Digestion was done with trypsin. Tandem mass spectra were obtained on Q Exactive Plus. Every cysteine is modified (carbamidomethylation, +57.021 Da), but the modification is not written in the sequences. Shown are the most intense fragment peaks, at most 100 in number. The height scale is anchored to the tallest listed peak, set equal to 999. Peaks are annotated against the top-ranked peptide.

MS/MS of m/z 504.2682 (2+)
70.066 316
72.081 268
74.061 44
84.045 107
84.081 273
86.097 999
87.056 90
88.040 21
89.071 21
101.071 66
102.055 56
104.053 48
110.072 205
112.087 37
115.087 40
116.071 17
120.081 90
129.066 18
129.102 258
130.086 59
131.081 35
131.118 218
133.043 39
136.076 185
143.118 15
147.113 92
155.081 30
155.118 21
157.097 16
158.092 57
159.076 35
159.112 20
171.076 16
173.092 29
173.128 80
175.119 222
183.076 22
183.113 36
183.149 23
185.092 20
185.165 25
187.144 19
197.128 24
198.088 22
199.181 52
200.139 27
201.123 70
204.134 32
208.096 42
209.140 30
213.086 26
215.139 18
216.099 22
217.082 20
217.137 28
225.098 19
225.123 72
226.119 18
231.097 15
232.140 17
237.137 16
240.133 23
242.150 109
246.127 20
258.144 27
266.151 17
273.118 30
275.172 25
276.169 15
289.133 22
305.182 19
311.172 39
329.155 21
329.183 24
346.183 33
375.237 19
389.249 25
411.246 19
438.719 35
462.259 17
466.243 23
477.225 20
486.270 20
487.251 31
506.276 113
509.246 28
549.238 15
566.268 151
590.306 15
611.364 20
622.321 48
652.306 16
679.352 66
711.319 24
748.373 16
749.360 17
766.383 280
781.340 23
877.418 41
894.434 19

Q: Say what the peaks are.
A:
  175.119 y1+
  232.140 y2+
  346.183 y3+
  509.246 y4+
  566.268 y5+
  679.352 y6+
  766.383 y7+
  894.434 y8+
  242.150 b2+
  329.183 b3+
  158.092 y1-NH3+
  329.155 y3-NH3+
  549.238 y5-NH3+
  748.373 y7-H2O+
  749.360 y7-NH3+
  877.418 y8-NH3+
  438.719 y8-H2O++
  225.123 b2-NH3+
  311.172 b3-H2O+
  240.133 int SLG-H2O
  258.144 int SLG
  84.045 imm(Q-NH3)
  86.097 imm(L/I)
  87.056 imm(N)
  101.071 imm(Q)
  112.087 imm(R-NH3)
  136.076 imm(Y)

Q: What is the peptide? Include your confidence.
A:
  LQSLGYNGR (confidence 99%)

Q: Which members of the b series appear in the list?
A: b2 and b3.

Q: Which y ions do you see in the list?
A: y1, y2, y3, y4, y5, y6, y7 and y8.

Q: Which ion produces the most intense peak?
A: The signal at m/z 86.097 corresponds to imm(L/I), namely the immonium ion of leucine or isoleucine.

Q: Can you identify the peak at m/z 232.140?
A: The annotation at m/z 232.140 is y2+, which stands for the last 2 residues (GR), charge 1+.